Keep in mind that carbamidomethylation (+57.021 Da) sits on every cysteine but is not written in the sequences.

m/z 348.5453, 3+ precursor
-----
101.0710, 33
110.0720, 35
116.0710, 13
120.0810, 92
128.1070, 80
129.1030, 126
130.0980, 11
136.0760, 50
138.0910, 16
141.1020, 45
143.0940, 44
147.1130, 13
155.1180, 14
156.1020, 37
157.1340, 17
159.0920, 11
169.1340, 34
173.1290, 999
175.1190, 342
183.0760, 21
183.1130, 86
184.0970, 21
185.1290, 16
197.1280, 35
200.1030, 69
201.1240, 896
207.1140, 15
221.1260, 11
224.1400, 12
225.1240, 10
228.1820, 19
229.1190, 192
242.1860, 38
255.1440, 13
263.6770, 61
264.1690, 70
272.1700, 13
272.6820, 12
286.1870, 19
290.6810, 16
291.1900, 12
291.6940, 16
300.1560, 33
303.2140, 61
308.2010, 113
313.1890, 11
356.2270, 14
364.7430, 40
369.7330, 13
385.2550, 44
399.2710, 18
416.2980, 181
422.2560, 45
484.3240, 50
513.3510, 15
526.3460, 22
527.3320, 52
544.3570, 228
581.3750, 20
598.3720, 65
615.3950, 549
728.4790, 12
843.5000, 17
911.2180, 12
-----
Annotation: 175.1190 is y1, 303.2140 is y2, 416.2980 is y3, 544.3570 is y4, 272.6820 is y4(2+), 615.3950 is y5, 308.2010 is y5(2+), 728.4790 is y6, 364.7430 is y6(2+), 843.5000 is y7, 422.2560 is y7(2+), 201.1240 is b2, 286.1870 is y2-NH3, 399.2710 is y3-NH3, 526.3460 is y4-H2O, 527.3320 is y4-NH3, 264.1690 is y4-NH3(2+), 598.3720 is y5-NH3, 356.2270 is y6-NH3(2+), 183.1130 is b2-H2O, 173.1290 is a2, 157.1340 is LA-CO internal, 185.1290 is LA internal, 200.1030 is AQ internal, 229.1190 is LD internal, 242.1860 is LK internal, 300.1560 is DLA internal, 313.1890 is LAQ internal, 101.0710 is immonium Q
Best match: SLDLAQLKR (confidence 99%)
PTMs: none | Precursor mass error: +0.6 ppm | Share of listed intensity explained: 80% | Backbone bonds with an ion: 7 of 8 | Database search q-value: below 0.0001 | Protein match: Delta(14)-sterol reductase (erg-3, P38670) | Location: 63-71 | Precursor neutral mass: 1042.614 Da | Residues the ladder does not order: S1-L2

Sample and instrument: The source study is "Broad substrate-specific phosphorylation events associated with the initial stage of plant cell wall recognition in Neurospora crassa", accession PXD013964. The specimen is from Neurospora crassa. Sample conditions: strain: FGSC 2489; genotype: wild type; medium: Vogel's salts, pre-grown on 2% sucrose; treatment: D-galacturonic acid + L-rhamnose; dose: 1 mM each; time: 2 minute. Protein cleavage by trypsin. Data were collected on Q Exactive.